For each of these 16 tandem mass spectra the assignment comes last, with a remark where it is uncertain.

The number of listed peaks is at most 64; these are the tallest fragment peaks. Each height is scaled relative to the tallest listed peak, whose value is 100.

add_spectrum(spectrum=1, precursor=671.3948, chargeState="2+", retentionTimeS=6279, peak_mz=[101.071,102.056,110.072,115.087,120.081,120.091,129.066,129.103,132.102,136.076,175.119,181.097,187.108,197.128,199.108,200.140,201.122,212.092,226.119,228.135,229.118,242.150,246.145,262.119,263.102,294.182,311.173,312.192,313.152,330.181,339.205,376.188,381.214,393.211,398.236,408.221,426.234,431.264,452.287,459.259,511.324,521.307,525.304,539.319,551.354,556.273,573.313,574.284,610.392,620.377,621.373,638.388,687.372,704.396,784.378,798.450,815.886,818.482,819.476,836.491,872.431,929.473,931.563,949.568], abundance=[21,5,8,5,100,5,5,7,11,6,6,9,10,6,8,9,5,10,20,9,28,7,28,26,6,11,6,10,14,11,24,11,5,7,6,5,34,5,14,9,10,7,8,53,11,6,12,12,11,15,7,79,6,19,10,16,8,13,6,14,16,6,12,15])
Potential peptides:
1) SPQILVPTLFNL [99%]
Monoisotopic mass: 1340.7704 Da | Error: +3.5 ppm | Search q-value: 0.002 | Organism: Homo sapiens
Interpreted peaks: Q immonium at 101.071 | F immonium at 120.081 | y1 at 132.102 | int PT-H2O at 181.097 | int VP at 197.128 | int PT at 199.108 | int PQ at 226.119 | y2-H2O at 228.135 | y2-NH3 at 229.118 | int QI at 242.150 | y2 at 246.145 | int FN at 262.119 | int PTL-H2O at 294.182 | int PTL at 312.192 | b3 at 313.152 | int PQI at 339.205 | y3-NH3 at 376.188 | y3 at 393.211 | b4-H2O at 408.221 | b4 at 426.234 | int PQIL at 452.287 | int PTLF at 459.259 | a5 at 511.324 | b5-H2O at 521.307 | b5 at 539.319 | int PQILV at 551.354 | a6 at 610.392 | b6-H2O at 620.377 | b6 at 638.388 | y6-NH3 at 687.372 | y6 at 704.396 | b8-H2O at 818.482 | b8 at 836.491 | b9-H2O at 931.563 | b9 at 949.568

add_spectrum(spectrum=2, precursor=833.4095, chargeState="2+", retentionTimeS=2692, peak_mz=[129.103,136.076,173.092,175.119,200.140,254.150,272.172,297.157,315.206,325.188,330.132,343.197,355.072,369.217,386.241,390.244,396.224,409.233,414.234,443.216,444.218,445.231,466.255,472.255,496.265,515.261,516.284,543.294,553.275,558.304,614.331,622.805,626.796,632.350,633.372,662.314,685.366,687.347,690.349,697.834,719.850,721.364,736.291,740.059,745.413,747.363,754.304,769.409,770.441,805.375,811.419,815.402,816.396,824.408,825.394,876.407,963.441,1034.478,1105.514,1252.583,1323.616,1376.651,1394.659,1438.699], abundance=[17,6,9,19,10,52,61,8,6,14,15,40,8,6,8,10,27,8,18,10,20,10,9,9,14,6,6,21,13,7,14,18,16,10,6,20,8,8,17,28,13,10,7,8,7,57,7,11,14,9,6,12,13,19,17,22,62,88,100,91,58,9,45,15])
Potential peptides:
1) ATVAAFAASEGH[Carbamidomethyl]SHPR [45%]
2) ATVAAFAASE[Carbamidomethyl]GHSHPR [15%]
3) ATVAAFAASEGHSH[Carbamidomethyl]PR [10%]
4) something else [30%]
The site of the modification is ambiguous.
Interpreted peaks for the first candidate: b2 at 173.092 | y1 at 175.119 | b3-H2O at 254.150 | y2 at 272.172 | b4-H2O at 325.188 | b4 at 343.197 | a5 at 386.241 | b5-H2O at 396.224 | y3 at 409.233 | b5 at 414.234 | y4 at 496.265 | b6-H2O at 543.294 | b7-H2O at 614.331 | y11++ at 626.796 | y12++ at 662.314 | b8-H2O at 685.366 | y5 at 690.349 | b14++ at 697.834 | y6 at 747.363 | prec-H2O++ at 824.408 | y7 at 876.407 | y8 at 963.441 | y9 at 1034.478 | y10 at 1105.514 | y11 at 1252.583 | y12 at 1323.616 | b14-H2O at 1376.651 | b14 at 1394.659

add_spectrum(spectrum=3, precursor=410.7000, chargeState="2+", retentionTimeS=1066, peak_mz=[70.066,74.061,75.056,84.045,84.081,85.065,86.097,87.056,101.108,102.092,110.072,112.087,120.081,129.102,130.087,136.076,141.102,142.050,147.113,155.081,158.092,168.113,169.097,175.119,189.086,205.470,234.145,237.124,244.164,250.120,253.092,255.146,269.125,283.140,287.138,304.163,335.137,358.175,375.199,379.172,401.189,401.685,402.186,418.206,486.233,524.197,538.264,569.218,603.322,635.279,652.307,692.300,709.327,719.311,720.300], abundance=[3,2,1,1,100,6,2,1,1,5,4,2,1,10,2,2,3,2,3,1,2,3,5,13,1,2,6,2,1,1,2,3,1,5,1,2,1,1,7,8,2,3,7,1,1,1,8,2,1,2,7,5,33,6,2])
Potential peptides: no confident match

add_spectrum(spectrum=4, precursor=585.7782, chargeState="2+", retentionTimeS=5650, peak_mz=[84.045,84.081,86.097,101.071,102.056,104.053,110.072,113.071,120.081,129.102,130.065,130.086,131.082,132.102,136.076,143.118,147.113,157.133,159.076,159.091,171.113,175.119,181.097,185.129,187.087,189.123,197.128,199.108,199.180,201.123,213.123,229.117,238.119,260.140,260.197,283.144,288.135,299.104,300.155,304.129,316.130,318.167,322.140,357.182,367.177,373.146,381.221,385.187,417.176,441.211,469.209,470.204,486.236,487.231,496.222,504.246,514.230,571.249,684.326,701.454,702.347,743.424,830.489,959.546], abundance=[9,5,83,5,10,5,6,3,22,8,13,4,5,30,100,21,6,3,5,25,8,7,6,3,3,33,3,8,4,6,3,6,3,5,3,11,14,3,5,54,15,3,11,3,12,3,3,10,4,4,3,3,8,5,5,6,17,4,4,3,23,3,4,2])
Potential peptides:
1) GTYFPTWEGL [99%]
Monoisotopic mass: 1169.5393 Da | Error: +2.2 ppm | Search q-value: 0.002 | Organism: Homo sapiens
Interpreted peaks: E-H2O immonium at 84.045 | L/I immonium at 86.097 | E immonium at 102.056 | F immonium at 120.081 | a2 at 131.082 | y1 at 132.102 | Y immonium at 136.076 | b2 at 159.076 | W immonium at 159.091 | y2-H2O at 171.113 | int PT-H2O at 181.097 | y2 at 189.123 | int PT at 199.108 | int TW-CO at 260.140 | int TW at 288.135 | y3-H2O at 300.155 | b3-H2O at 304.129 | int WE at 316.130 | y3 at 318.167 | b3 at 322.140 | int PTW-H2O at 367.177 | int PTW at 385.187 | int TWE at 417.176 | a4 at 441.211 | b4 at 469.209 | y4-H2O at 486.236 | y4 at 504.246 | int PTWE at 514.230 | int PTWEG at 571.249 | y6 at 702.347

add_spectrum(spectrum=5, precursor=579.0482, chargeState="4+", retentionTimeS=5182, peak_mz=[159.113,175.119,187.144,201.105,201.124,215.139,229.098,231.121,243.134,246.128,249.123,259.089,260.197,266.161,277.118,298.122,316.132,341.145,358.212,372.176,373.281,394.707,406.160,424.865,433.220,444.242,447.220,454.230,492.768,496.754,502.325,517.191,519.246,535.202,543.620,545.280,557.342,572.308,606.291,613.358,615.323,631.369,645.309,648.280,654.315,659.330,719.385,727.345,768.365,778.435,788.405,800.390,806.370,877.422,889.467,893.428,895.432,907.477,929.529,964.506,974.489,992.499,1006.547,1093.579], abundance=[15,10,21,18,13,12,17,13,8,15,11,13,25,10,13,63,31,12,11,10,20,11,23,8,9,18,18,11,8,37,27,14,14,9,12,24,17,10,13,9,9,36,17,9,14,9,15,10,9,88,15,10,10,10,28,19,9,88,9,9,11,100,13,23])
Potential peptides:
1) KHPNEIC[Propionamide]VPMSVEFEELLK [90%]
Monoisotopic mass: 2312.1545 Da | Error: +4.0 ppm | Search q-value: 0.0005 | Organism: Homo sapiens
Interpreted peaks: y3++ at 187.144 | int EI-CO at 215.139 | int EI at 243.134 | int EF-CO at 249.123 | y2 at 260.197 | b2 at 266.161 | int EF at 277.118 | int PMS-H2O at 298.122 | int PMS at 316.132 | int PNE at 341.145 | int EEL at 372.176 | y3 at 373.281 | int EFE at 406.160 | b7++ at 447.220 | int PNEI at 454.230 | b8++ at 496.754 | y4 at 502.325 | int FEEL at 519.246 | int EFEE at 535.202 | b9++ at 545.280 | y5-H2O at 613.358 | y5 at 631.369 | b11-H2O++ at 645.309 | b11++ at 654.315 | b6 at 719.385 | int PNEIC[Propionamide]V at 727.345 | b13++ at 768.365 | y6 at 778.435 | y7-H2O at 889.467 | b7 at 893.428 | y7 at 907.477 | a8 at 964.506 | b8-H2O at 974.489 | b8 at 992.499 | y8 at 1006.547 | y9 at 1093.579

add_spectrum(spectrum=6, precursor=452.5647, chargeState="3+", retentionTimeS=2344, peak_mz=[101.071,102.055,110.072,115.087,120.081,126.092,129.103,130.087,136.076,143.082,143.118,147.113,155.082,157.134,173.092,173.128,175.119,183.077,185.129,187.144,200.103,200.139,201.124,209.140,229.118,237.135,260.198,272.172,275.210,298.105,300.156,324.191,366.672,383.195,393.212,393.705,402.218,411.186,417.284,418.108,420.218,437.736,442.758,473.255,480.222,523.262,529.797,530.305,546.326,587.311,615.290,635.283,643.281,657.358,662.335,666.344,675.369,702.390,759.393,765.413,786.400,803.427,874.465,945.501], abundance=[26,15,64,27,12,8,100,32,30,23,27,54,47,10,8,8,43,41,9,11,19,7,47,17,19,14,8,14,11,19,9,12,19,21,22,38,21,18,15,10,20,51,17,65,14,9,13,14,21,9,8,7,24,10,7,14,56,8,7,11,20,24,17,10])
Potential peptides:
1) [Glu->pyro-Glu]-EADLAAQEEAAKK [75%]
2) something else [25%]
Interpreted peaks: Q immonium at 101.071 | E immonium at 102.055 | int AA-CO at 115.087 | y1-H2O at 129.103 | y1-NH3 at 130.087 | int AA at 143.082 | y1 at 147.113 | a2 at 155.082 | int LA-CO at 157.134 | b2 at 183.077 | int LA at 185.129 | int AQ at 200.103 | int AK at 200.139 | int DL-CO at 201.124 | int DL at 229.118 | y2 at 275.210 | b3 at 298.105 | int ADL at 300.156 | a4 at 383.195 | y7-H2O++ at 393.212 | y7-NH3++ at 393.705 | y7++ at 402.218 | b4 at 411.186 | y4 at 417.284 | y8++ at 437.736 | y9++ at 473.255 | y10++ at 529.797 | y5 at 546.326 | y11++ at 587.311 | y6-H2O at 657.358 | y6 at 675.369 | y7-NH3 at 786.400 | y7 at 803.427 | y8 at 874.465 | y9 at 945.501

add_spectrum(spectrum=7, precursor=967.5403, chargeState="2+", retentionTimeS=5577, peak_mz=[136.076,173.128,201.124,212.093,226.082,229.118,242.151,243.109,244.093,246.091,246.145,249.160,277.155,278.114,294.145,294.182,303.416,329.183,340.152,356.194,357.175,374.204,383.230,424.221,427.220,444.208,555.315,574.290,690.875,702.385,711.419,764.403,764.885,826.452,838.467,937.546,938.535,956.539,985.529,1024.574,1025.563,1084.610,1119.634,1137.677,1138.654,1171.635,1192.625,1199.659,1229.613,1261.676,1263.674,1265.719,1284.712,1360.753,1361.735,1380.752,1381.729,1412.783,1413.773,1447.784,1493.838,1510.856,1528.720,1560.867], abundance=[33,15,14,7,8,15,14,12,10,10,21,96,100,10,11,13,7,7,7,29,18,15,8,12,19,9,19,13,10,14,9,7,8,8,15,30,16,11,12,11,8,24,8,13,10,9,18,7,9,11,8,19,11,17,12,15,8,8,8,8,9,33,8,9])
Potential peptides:
1) YIFPTLDKPSVVSLQNL [99%]
Monoisotopic mass: 1933.0561 Da | Error: +5.2 ppm | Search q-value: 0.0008 | Organism: Homo sapiens
Interpreted peaks: Y immonium at 136.076 | int SL-CO at 173.128 | int SL at 201.124 | y2-NH3 at 229.118 | int LQ at 242.151 | int QN at 243.109 | y2 at 246.145 | a2 at 249.160 | b2 at 277.155 | int SLQ at 329.183 | y3-H2O at 356.194 | y3-NH3 at 357.175 | y3 at 374.204 | int PSVV at 383.230 | b3 at 424.221 | int PTLD at 427.220 | int PTLDK at 555.315 | y9-H2O at 938.535 | y9 at 956.539 | y11 at 1199.659 | b11 at 1261.676 | b12 at 1360.753 | b13 at 1447.784 | y14-NH3 at 1493.838 | y14 at 1510.856 | b14 at 1560.867

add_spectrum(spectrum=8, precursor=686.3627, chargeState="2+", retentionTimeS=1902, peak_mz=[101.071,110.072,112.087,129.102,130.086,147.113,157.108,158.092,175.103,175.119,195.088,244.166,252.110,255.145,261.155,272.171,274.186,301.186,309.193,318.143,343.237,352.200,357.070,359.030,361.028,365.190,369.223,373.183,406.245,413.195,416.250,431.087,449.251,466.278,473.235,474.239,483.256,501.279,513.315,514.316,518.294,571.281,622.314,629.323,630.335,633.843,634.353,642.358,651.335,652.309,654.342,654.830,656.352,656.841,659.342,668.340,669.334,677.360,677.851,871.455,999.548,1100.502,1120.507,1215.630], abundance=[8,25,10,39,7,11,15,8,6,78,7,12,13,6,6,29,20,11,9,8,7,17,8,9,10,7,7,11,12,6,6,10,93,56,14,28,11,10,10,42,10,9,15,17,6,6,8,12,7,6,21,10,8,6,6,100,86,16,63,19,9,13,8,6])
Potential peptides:
1) RSEKPPAGSIC[Propionamide]R [35%]
2) something else [65%]
Interpreted peaks: R-NH3 immonium at 112.087 | y1-H2O at 157.108 | y1-NH3 at 158.092 | y1 at 175.119 | b3 at 373.183 | b4 at 501.279 | y6-H2O at 659.342 | prec-H2O++ at 677.360 | prec-NH3++ at 677.851 | y8 at 871.455 | y9 at 999.548 | y11 at 1215.630

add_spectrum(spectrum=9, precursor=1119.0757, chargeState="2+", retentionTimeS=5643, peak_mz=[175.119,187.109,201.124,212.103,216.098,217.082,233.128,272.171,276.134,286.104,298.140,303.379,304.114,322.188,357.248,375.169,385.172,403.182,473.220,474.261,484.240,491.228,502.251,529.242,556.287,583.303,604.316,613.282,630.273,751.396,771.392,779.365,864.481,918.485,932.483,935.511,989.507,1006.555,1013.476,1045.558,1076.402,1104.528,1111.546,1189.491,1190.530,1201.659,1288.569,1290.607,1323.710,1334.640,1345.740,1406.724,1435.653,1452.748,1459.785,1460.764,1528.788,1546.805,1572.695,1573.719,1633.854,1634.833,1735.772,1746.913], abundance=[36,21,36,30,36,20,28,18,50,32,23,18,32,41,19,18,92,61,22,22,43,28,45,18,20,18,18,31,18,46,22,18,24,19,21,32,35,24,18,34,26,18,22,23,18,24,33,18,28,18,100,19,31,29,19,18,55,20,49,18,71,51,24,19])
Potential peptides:
1) FQSQISSNPELAAIFESIQK [99%]
Monoisotopic mass: 2236.1376 Da | Error: -0.3 ppm | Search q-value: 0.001 | Organism: Homo sapiens
Interpreted peaks: b2 at 276.134 | b4-H2O at 473.220 | b4 at 491.228 | b5 at 604.316 | y6 at 751.396 | y7 at 864.481 | y8-NH3 at 918.485 | y8 at 935.511 | y9 at 1006.555 | y19++ at 1045.558 | y12 at 1345.740 | y13 at 1459.785 | y14-H2O at 1528.788 | y14 at 1546.805 | b15 at 1633.854 | y16 at 1746.913

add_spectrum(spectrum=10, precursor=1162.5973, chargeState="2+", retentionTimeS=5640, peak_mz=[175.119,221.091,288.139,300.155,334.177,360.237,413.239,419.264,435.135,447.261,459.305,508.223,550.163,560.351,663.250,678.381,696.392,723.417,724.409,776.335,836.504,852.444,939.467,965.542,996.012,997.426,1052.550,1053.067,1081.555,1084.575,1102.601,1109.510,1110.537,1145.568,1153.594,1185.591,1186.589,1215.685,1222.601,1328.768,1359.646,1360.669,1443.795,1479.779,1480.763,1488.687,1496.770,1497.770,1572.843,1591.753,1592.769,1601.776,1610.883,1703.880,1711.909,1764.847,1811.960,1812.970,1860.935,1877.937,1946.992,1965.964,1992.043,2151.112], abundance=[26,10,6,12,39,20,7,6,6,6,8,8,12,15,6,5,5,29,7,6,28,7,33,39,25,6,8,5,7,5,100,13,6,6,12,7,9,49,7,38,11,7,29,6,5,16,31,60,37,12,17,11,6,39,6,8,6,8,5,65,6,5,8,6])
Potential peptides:
1) YGIIC[Propionamide]MEDLIHEIYTVGKR [90%]
Monoisotopic mass: 2323.1705 Da | Error: +4.1 ppm | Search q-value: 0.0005 | Organism: Homo sapiens
Interpreted peaks: y1 at 175.119 | b2 at 221.091 | int IC[Propionamide] at 288.139 | b3 at 334.177 | y3 at 360.237 | a4 at 419.264 | int C[Propionamide]ME at 435.135 | b4 at 447.261 | y4 at 459.305 | int C[Propionamide]MED at 550.163 | y5 at 560.351 | y6 at 723.417 | y7 at 836.504 | y14++ at 852.444 | y15++ at 939.467 | y8 at 965.542 | y16++ at 996.012 | y17++ at 1052.550 | y9 at 1102.601 | b9 at 1109.510 | prec-H2O++ at 1153.594 | y10 at 1215.685 | y11 at 1328.768 | b11 at 1359.646 | y12 at 1443.795 | b12 at 1488.687 | y13 at 1572.843 | b13 at 1601.776 | y14 at 1703.880 | b14 at 1764.847 | y15 at 1877.937

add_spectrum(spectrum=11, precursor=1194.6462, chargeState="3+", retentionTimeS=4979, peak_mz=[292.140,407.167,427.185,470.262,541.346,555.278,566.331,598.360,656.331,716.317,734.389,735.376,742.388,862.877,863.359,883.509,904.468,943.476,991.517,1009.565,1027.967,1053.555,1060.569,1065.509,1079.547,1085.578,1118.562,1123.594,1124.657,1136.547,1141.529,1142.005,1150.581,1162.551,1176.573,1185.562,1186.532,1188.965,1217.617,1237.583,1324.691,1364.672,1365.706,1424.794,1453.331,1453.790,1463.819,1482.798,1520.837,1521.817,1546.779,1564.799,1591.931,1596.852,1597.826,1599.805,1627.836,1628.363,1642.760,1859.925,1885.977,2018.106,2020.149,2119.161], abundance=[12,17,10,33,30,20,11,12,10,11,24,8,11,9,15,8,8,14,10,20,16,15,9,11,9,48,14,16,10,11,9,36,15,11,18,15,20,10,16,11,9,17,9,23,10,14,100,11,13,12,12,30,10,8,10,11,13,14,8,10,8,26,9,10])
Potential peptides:
1) TLLPH[Carbamidomethyl]DPTADVFVTPAEEKPIEIQWVKPEPK [30%]
2) TLLPHD[Carbamidomethyl]PTADVFVTPAEEKPIEIQWVKPEPK [5%]
3) something else [65%]
The site of the modification is ambiguous.
Interpreted peaks for the first candidate: int PH[Carbamidomethyl]D at 407.167 | int PAEE at 427.185 | y4 at 470.262 | int PAEEK at 555.278 | y5 at 598.360 | b6 at 734.389 | y7 at 883.509 | y17++ at 1009.565 | b10 at 1118.562 | y9 at 1124.657 | prec-NH3+++ at 1188.965 | b11 at 1217.617 | b12 at 1364.672 | y25++ at 1424.794 | y12 at 1463.819 | b14-H2O at 1546.779 | b14 at 1564.799 | y13 at 1591.931 | b28-NH3++ at 1596.852 | y28++ at 1627.836 | y17 at 2018.106 | y18 at 2119.161

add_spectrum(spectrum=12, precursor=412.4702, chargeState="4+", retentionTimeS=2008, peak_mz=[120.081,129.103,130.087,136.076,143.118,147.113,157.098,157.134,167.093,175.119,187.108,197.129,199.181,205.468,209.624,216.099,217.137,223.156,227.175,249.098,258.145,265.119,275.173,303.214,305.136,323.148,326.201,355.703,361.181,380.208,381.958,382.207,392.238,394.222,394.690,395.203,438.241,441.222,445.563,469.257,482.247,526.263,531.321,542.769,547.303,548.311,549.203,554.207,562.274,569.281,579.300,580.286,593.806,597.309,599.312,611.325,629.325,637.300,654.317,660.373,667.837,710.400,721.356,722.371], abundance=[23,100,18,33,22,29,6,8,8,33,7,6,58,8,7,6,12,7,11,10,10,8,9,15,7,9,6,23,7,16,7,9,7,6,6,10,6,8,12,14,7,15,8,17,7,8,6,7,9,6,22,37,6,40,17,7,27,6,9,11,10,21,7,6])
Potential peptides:
1) LAQHITYVH[Carbamidomethyl]QHSR [20%]
2) LAQHITYVHQH[Carbamidomethyl]SR [20%]
3) something else [60%]
The site of the modification is ambiguous.
Interpreted peaks for the first candidate: Y immonium at 136.076 | a2 at 157.134 | y1 at 175.119 | y5++ at 361.181 | y10+++ at 445.563 | y8++ at 542.769 | y9++ at 599.312 | y10++ at 667.837 | y5 at 721.356

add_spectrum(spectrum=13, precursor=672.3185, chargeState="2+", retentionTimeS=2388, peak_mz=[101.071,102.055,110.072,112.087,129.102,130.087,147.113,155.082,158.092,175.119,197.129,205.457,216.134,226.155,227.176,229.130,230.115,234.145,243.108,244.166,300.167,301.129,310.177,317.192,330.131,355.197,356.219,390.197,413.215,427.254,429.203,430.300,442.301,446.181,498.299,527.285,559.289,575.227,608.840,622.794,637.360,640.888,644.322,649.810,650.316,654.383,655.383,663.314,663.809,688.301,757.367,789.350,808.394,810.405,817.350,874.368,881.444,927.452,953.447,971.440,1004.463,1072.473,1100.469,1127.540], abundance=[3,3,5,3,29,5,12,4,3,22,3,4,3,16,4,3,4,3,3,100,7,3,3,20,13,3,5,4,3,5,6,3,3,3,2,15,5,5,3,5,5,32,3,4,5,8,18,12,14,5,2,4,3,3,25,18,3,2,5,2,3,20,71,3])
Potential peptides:
1) C[Carbamidomethyl]R[Methyl]DELEGPEPK [50%]
2) C[Carbamidomethyl]RD[Methyl]ELEGPEPK [35%]
3) something else [15%]
The site of the modification is ambiguous.
Organism: Homo sapiens
Interpreted peaks for the first candidate: E immonium at 102.055 | y1-H2O at 129.102 | y1-NH3 at 130.087 | y1 at 147.113 | int GP at 155.082 | y2-H2O at 226.155 | y2 at 244.166 | y3-H2O at 355.197 | b3 at 446.181 | y5 at 527.285 | b4 at 575.227 | prec-H2O++ at 663.314 | prec-NH3++ at 663.809 | b5 at 688.301 | b6 at 817.350 | b7 at 874.368 | b8 at 971.440 | a9 at 1072.473 | b9 at 1100.469

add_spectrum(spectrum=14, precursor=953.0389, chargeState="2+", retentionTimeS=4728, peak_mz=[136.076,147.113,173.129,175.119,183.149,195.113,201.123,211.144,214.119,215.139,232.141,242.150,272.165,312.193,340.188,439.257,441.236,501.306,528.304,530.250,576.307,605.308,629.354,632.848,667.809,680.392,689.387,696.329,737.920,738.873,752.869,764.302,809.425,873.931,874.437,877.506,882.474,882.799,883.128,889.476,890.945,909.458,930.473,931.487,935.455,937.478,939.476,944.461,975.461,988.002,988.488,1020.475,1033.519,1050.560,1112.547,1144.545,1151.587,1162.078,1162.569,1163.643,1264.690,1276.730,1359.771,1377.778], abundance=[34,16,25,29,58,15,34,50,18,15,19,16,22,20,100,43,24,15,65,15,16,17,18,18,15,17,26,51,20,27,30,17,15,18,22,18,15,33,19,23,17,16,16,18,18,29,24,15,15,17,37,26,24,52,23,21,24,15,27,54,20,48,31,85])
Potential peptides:
1) VNVTHKEEIILTPIEVA [90%]
Monoisotopic mass: 1904.0619 Da | Error: +0.7 ppm | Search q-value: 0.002 | Organism: Homo sapiens
Interpreted peaks: b2 at 214.119 | int LTP at 312.193 | int PIE at 340.188 | int PIEV at 439.257 | int TPIE at 441.236 | y5 at 528.304 | y6 at 629.354 | b12-H2O++ at 680.392 | b12++ at 689.387 | b13++ at 737.920 | b8 at 937.478 | b9 at 1050.560 | b10 at 1163.643 | b11 at 1276.730 | b12-H2O at 1359.771 | b12 at 1377.778

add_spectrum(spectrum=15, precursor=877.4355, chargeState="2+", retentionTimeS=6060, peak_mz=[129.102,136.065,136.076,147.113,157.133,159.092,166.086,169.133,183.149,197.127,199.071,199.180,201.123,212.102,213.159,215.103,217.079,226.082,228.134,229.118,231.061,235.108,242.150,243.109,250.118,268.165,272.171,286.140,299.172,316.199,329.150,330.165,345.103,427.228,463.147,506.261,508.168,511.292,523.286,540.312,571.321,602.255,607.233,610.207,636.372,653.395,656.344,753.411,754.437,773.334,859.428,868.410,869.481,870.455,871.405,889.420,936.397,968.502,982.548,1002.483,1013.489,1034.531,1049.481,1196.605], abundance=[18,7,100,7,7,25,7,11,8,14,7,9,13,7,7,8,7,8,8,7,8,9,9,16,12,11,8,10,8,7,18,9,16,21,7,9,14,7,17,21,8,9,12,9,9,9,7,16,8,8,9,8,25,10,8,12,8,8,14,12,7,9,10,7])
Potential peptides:
1) LANQLLTDLVDDNYF [99%]
Monoisotopic mass: 1752.8570 Da | Error: -0.3 ppm | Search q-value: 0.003 | Organism: Homo sapiens
Interpreted peaks: Y immonium at 136.076 | a2 at 157.133 | y1 at 166.086 | b3 at 299.172 | y2 at 329.150 | int LTD at 330.165 | int DDN at 345.103 | b4 at 427.228 | int DDNY at 508.168 | b5-NH3 at 523.286 | b5 at 540.312 | b6-NH3 at 636.372 | b6 at 653.395 | b7 at 754.437 | b8 at 869.481 | b9 at 982.548

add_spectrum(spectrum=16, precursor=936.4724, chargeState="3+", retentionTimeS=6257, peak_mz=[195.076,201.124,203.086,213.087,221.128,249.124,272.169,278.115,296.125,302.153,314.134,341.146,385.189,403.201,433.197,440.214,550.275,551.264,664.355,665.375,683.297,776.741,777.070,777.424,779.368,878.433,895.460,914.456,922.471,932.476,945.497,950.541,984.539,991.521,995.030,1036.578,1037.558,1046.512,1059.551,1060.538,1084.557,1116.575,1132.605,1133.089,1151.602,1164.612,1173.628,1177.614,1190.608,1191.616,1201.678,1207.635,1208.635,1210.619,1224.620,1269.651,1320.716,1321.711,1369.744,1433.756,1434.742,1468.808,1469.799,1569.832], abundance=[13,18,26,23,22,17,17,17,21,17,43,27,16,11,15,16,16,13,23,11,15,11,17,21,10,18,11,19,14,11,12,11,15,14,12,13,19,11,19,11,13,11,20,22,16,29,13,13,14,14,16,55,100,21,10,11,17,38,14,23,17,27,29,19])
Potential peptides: not identified

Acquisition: This one is from Homo sapiens. Recorded for this sample: material: cells; extract: anti-Flag immunoprecipitation. The peptides come from proteins digested with trypsin. Fragmentation: HCD; instrument: Q Exactive HF.